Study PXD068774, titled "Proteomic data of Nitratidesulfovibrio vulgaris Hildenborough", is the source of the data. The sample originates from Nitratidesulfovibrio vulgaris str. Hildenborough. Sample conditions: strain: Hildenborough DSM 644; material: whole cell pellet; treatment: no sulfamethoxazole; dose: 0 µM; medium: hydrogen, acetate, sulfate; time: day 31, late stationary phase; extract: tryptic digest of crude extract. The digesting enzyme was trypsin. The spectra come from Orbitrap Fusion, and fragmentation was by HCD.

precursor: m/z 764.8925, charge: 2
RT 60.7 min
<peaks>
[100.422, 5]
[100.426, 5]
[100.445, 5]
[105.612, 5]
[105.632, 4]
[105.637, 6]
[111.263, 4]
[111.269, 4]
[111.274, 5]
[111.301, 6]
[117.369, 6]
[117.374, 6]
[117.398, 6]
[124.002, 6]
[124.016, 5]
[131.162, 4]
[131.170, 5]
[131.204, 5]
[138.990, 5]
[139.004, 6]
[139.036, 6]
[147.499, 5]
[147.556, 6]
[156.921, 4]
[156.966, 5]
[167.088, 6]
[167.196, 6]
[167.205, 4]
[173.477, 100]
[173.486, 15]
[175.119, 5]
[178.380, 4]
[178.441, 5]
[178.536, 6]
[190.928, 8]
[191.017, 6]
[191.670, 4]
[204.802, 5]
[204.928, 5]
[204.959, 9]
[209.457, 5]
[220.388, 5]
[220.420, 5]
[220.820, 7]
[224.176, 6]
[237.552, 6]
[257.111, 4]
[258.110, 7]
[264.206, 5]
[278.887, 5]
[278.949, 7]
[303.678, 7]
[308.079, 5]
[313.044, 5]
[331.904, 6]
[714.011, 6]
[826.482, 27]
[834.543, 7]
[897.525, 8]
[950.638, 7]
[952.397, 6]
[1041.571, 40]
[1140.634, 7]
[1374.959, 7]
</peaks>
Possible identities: {"AGEMVGSAPLALEGAR": "probable, 90%"}
Modified residues: none
Molecular formula: C64H109N19O22S
Precursor mass error: -0.7 ppm
Share of listed intensity explained: 18%
Protein match: HD domain/sensory box protein (DVU_1020, Q72DA9)
Protein's organism: Nitratidesulfovibrio vulgaris
Precursor neutral mass: 1527.770 Da
Order not shown by the fragments: A1-E3, G6-S7, P9-A15
Assignments: 1041.571 y11 | 826.482 y8 | 897.525 y9 | 258.110 b3 | 1140.634 y12 | 175.119 y1